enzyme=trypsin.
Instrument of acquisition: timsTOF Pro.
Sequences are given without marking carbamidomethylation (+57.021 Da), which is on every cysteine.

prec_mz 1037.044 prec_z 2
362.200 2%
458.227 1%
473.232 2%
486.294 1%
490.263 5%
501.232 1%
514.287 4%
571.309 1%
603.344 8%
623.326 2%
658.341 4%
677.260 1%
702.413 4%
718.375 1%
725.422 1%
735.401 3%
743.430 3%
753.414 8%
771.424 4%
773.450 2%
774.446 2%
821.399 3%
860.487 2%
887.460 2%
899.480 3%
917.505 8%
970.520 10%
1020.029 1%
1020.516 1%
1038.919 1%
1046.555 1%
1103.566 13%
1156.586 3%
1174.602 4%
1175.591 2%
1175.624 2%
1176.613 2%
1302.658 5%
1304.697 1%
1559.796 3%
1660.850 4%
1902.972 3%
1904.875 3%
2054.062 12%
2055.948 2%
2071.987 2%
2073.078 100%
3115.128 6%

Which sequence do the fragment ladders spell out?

The 2+ precursor ion, m/z 1037.044, has neutral mass 2072.073 Da.

y ladder (C-terminus first), start = water + proton (19.018):
y(n) 362.200: +343.182 = a gap, not read here
y(n) 490.263: +128.063 = Q
y(n) 603.344: +113.081 = L/I
y(n) 702.413: +99.069 = V
y(n) 773.450: +71.037 = A
y(n) 860.487: +87.037 = S
y(n) 917.505: +57.018 = G
y(n) 1046.555: +129.050 = E
y(n) 1103.566: +57.011 = G
y(n) 1174.602: +71.036 = A
y(n) 1302.658: +128.056 = Q
y(n) 1559.796: +257.138 = a mass that would fit E + K, or R + T
y(n) 1660.850: +101.054 = T
y(n) 1902.972: +242.122 = a mass that would fit E + L/I, or K + N
Beyond the last y ion, up to the whole peptide (MH+): 170.11 = a mass that would fit A + V, or G + L/I

We read the b series from the N-terminus, starting from a proton (1.007):
b(n) 514.287: +513.280 = a gap, not read here
b(n) 571.309: +57.022 = G
b(n) 658.341: +87.032 = S
b(n) 771.424: +113.083 = L/I
b(n) 899.480: +128.056 = Q
b(n) 970.520: +71.040 = A
b(n) 1156.586: +186.066 = a mass that would fit W, or A + D, or E + G

These steps get as far as <170.11><242.122>TGSLQAGEGSAVLQ<343.182>, leaving the gaps open. Read L as L or I.

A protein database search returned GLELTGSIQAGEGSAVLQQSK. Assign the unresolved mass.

170.11 Da is GL, whose residues add up to 170.106.
242.122 Da is EL, whose residues add up to 242.127.
343.182 Da is QSK, whose residues add up to 343.186.
Total: 2072.075 Da calculated, 2072.073 Da from the precursor.

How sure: high
Interpreted peaks:
- prec, 2073.078
- y11, 1103.566
- b10, 970.520
- b8-H2O, 753.414
- y5, 603.344
- y9, 917.505
- y13, 1302.658
- y4, 490.263
- b8, 771.424
- y17, 1660.850
- y12, 1174.602
- y6, 702.413
- b7, 658.341
- b5, 514.287
- b9, 899.480
- y16, 1559.796
- b12, 1156.586
- y19, 1902.972
- a8, 743.430
- y3, 362.200
- y4-NH3, 473.232
- y8, 860.487
- y18++, 887.460
- y7, 773.450
- y10, 1046.555
- b6, 571.309
- a5, 486.294